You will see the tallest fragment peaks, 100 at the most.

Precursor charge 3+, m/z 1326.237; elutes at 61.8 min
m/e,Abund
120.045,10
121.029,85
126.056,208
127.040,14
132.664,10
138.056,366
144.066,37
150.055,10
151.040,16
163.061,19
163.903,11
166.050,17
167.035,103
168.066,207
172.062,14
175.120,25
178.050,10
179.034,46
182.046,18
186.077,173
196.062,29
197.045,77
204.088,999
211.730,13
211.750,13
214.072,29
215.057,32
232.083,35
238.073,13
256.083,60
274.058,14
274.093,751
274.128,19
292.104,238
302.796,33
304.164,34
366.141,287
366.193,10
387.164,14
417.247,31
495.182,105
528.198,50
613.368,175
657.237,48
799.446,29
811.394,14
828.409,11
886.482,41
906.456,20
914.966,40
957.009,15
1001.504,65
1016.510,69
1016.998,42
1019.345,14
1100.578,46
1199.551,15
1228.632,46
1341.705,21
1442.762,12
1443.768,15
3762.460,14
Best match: SGGNATLQVDSWPVIER carrying about 2148 Da of N-glycan of unsettled composition
Confidence: strong
Observed mass: 3975.689 Da
Peak identities:
204.088 → HexNAc oxonium
274.093 → NeuAc-H2O oxonium
138.056 → HexNAc fragment oxonium
366.141 → HexHexNAc oxonium
292.104 → NeuAc oxonium
168.066 → HexNAc-2H2O oxonium
613.368 → y5
186.077 → HexNAc-H2O oxonium
1016.510 → Y1²⁺
1001.504 → y8
528.198 → Hex2HexNAc oxonium
657.237 → HexHexNAcNeuAc oxonium
1100.578 → y9
1228.632 → y10
886.482 → y7
914.966 → Y0²⁺
144.066 → HexNAc fragment oxonium
304.164 → y2
417.247 → y3
799.446 → y6
175.120 → y1
1341.705 → y11
1443.768 → y12+i
1199.551 → b12-NH3
387.164 → b5
811.394 → b9-NH3
1442.762 → y12
828.409 → b9

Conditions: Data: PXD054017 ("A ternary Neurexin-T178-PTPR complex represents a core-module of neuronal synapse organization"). Species listed for the study: Mus musculus and Rattus norvegicus. Digestion: trypsin. How were the ions fragmented? By HCD.